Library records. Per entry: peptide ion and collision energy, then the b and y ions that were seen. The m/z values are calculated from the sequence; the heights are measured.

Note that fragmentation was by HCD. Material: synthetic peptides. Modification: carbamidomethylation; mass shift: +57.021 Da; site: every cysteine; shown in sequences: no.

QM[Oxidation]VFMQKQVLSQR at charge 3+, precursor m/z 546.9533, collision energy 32
(175.119,290) (y(1))
(252.150,30) (y(4)++)
(276.101,100) (b(2))
(303.178,90) (y(2))
(390.210,579) (y(3))
(429.761,100) (y(7)++)
(455.220,70) (b(7)++)
(493.791,80) (y(8)++)
(503.294,999) (y(4))
(519.249,30) (b(8)++)
(559.311,100) (y(9)++)
(602.362,719) (y(5))
(632.845,230) (y(10)++)
(682.379,100) (y(11)++)
(730.421,829) (y(6))
(755.897,40) (y(12)++)
(858.516,220) (y(7))
(909.432,50) (b(7))
(986.574,120) (y(8))
(1117.615,30) (y(9))

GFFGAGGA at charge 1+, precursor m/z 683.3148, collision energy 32
(147.076,370) (y(2))
(204.098,699) (y(3))
(205.097,999) (b(2))
(275.135,549) (y(4))
(332.156,480) (y(5))
(352.166,360) (b(3))
(409.187,470) (b(4))
(479.225,480) (y(6))
(537.246,150) (b(6))

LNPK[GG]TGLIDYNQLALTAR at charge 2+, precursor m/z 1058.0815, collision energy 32
(175.119,50) (y(1))
(228.134,70) (b(2))
(246.156,30) (y(2))
(325.187,10) (b(3))
(347.204,90) (y(3))
(460.288,100) (y(4))
(531.325,110) (y(5))
(567.325,20) (b(4))
(644.409,70) (y(6))
(668.373,10) (b(5))
(772.468,50) (y(7))
(838.478,20) (b(7))
(886.510,110) (y(8))
(895.992,40) (y(15)++)
(935.507,150) (b(16)++)
(944.518,999) (y(16)++)
(1049.574,380) (y(9))
(1164.601,539) (y(10))
(1277.685,400) (y(11))
(1390.769,100) (y(12))
(1447.790,519) (y(13))
(1548.838,629) (y(14))
(1790.976,30) (y(15))
(1888.029,30) (y(16))

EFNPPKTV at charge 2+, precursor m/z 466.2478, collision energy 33
(118.086,220) (y(1))
(219.134,90) (y(2))
(271.171,130) (y(5)++)
(277.118,100) (b(2))
(347.229,60) (y(3))
(444.282,200) (y(4))
(541.334,999) (y(5))
(655.377,100) (y(6))

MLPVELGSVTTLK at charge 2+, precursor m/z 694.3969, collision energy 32
(147.113,90) (y(1))
(245.132,210) (b(2))
(260.197,50) (y(2))
(342.185,40) (b(3))
(361.245,80) (y(3))
(441.253,10) (b(4))
(462.292,160) (y(4))
(523.808,10) (y(10)++)
(561.361,50) (y(5))
(570.296,40) (b(5))
(572.335,999) (y(11)++)
(628.877,40) (y(12)++)
(648.393,110) (y(6))
(683.380,10) (b(6))
(705.414,509) (y(7))
(818.498,400) (y(8))
(947.541,939) (y(9))
(1046.609,280) (y(10))
(1143.662,519) (y(11))

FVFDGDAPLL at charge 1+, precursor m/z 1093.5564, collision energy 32
(245.186,120) (y(2))
(247.144,410) (b(2))
(342.239,999) (y(3))
(394.213,100) (b(3))
(413.276,230) (y(4))
(509.239,120) (b(4))
(566.261,110) (b(5))
(681.288,170) (b(6))
(752.325,120) (b(7))

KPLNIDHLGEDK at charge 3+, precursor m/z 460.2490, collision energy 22
(147.113,80) (y(1))
(226.155,30) (b(2))
(262.140,230) (y(2))
(349.677,130) (y(6)++)
(407.190,10) (y(7)++)
(409.730,210) (b(7)++)
(448.204,190) (y(4))
(453.282,20) (b(4))
(463.733,10) (y(8)++)
(466.272,130) (b(8)++)
(494.782,20) (b(9)++)
(520.754,50) (y(9)++)
(559.304,280) (b(10)++)
(561.288,140) (y(5))
(566.366,20) (b(5))
(577.296,110) (y(10)++)
(616.817,270) (b(11)++)
(625.822,999) (y(11)++)
(681.393,80) (b(6))
(698.347,40) (y(6))
(813.374,20) (y(7))
(818.452,30) (b(7))
(1040.501,30) (y(9))

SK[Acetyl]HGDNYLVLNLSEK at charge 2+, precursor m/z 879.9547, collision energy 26
(147.113,50) (y(1))
(258.145,110) (b(2))
(276.155,50) (y(2))
(363.187,150) (y(3))
(395.204,160) (b(3))
(452.225,30) (b(4))
(476.271,70) (y(4))
(528.759,30) (b(9)++)
(567.252,60) (b(5))
(590.314,130) (y(5))
(642.323,30) (b(11)++)
(681.295,40) (b(6))
(698.865,30) (b(12)++)
(703.398,190) (y(6))
(742.381,40) (b(13)++)
(751.386,999) (y(13)++)
(802.467,90) (y(7))
(836.439,60) (y(14)++)
(844.358,70) (b(7))
(915.551,70) (y(8))
(957.442,120) (b(8))
(1056.511,180) (b(9))
(1078.614,50) (y(9))
(1169.595,110) (b(10))
(1192.657,70) (y(10))
(1283.638,70) (b(11))
(1307.684,50) (y(11))
(1364.706,290) (y(12))
(1396.722,70) (b(12))
(1483.754,30) (b(13))
(1501.765,100) (y(13))
(1612.797,20) (b(14))

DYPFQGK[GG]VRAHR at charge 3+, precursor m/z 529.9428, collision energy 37
(175.119,290) (y(1))
(279.098,30) (b(2))
(312.178,30) (y(2))
(383.215,50) (y(3))
(440.765,10) (y(6)++)
(469.276,250) (y(7)++)
(533.305,589) (y(8)++)
(606.839,939) (y(9)++)
(655.365,999) (y(10)++)
(937.544,20) (y(7))

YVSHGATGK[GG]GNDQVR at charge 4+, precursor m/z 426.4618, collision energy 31
(175.119,270) (y(1))
(244.119,40) (b(4)++)
(259.140,10) (y(4)++)
(263.139,110) (b(2))
(272.629,40) (b(5)++)
(274.187,280) (y(2))
(344.672,30) (y(6)++)
(396.191,10) (b(11)+++)
(402.246,420) (y(3))
(434.534,20) (b(12)+++)
(451.892,50) (y(12)+++)
(465.741,150) (y(7)++)
(480.903,110) (y(13)+++)
(487.230,20) (b(4))
(494.252,60) (y(8)++)
(508.251,100) (b(9)++)
(510.243,40) (b(14)+++)
(513.926,90) (y(14)+++)
(517.273,559) (y(4))
(536.762,20) (b(10)++)
(544.251,20) (b(5))
(544.776,70) (y(9)++)
(580.294,90) (y(10)++)
(608.805,70) (y(11)++)
(615.289,60) (b(6))
(631.316,310) (y(5))
(677.335,60) (y(12)++)
(688.337,999) (y(6))
(716.336,20) (b(7))
(720.851,30) (y(13)++)
(773.358,20) (b(8))
(930.475,30) (y(7))
(987.497,20) (y(8))
(1088.544,10) (y(9))

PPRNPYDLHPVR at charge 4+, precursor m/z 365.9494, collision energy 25
(175.119,160) (y(1))
(186.124,320) (y(3)++)
(233.132,40) (b(4)++)
(254.653,150) (y(4)++)
(274.187,110) (y(2))
(281.658,10) (b(5)++)
(311.195,240) (y(5)++)
(332.847,30) (y(8)+++)
(363.190,10) (b(6)++)
(364.186,40) (b(9)+++)
(368.709,30) (y(6)++)
(371.240,999) (y(3))
(420.704,500) (b(7)++)
(450.240,30) (y(7)++)
(455.246,729) (y(11)+++)
(465.257,40) (b(4))
(477.246,80) (b(8)++)
(498.767,30) (y(8)++)
(508.299,110) (y(4))
(545.775,30) (b(9)++)
(621.383,30) (y(5))
(736.410,40) (y(6))
(840.400,120) (b(7))
(953.484,60) (b(8))

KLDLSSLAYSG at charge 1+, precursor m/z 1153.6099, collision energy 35
(242.186,100) (b(2))
(326.135,80) (y(3))
(357.213,549) (b(3))
(470.297,400) (b(4))
(557.329,480) (b(5))
(644.361,509) (b(6))
(757.445,729) (b(7))
(828.483,999) (b(8))
(991.546,430) (b(9))
(1078.578,290) (b(10))

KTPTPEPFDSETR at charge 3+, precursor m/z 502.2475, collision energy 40
(175.119,360) (y(1))
(230.150,110) (b(2))
(263.155,30) (b(5)++)
(276.167,639) (y(2))
(327.203,30) (b(3))
(327.676,10) (b(6)++)
(376.203,10) (b(7)++)
(405.209,100) (y(3))
(426.198,260) (y(7)++)
(428.250,559) (b(4))
(492.241,889) (y(4))
(525.303,30) (b(5))
(607.268,999) (y(5))
(654.346,360) (b(6))
(754.337,639) (y(6))
(851.389,609) (y(7))
(980.432,20) (y(8))
(1077.485,10) (y(9))